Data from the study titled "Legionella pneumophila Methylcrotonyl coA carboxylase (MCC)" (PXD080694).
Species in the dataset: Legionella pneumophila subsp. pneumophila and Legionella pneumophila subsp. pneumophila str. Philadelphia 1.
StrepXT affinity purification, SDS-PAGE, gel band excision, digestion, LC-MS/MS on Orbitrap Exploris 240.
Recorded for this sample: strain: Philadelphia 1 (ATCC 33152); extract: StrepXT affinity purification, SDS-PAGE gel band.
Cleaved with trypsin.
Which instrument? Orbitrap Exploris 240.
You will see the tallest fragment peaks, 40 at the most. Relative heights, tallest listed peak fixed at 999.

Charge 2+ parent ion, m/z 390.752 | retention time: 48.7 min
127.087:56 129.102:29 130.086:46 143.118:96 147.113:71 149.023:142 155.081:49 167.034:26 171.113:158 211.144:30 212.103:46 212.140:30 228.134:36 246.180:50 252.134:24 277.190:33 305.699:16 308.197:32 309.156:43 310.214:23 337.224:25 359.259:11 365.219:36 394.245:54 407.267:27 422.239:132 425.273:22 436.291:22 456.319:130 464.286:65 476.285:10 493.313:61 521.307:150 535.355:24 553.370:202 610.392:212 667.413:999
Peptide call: LGGPPLVK
Estimated confidence: 0.99
Modifications: none
Protein match: Propionyl CoA carboxylase beta subunit (lpg1827, Q5ZUH1)
Position in protein: 213-220
Order not fixed by the main ion series: none
Assignments:
667.413,y7
610.392,y6
553.370,y5
171.113,b2
422.239,b5
456.319,y4
143.118,a2
147.113,y1
127.087,GP-CO internal
394.245,a5
246.180,y2
155.081,GP internal
130.086,y1-NH3
212.103,GGP internal
309.156,GGPP internal
365.219,GPPL internal
228.134,b3
277.190,y5++
308.197,PPL internal
211.144,PL internal
129.102,y1-H2O
407.267,PPLV internal
252.134,GPP internal
310.214,PLV internal
305.699,y6++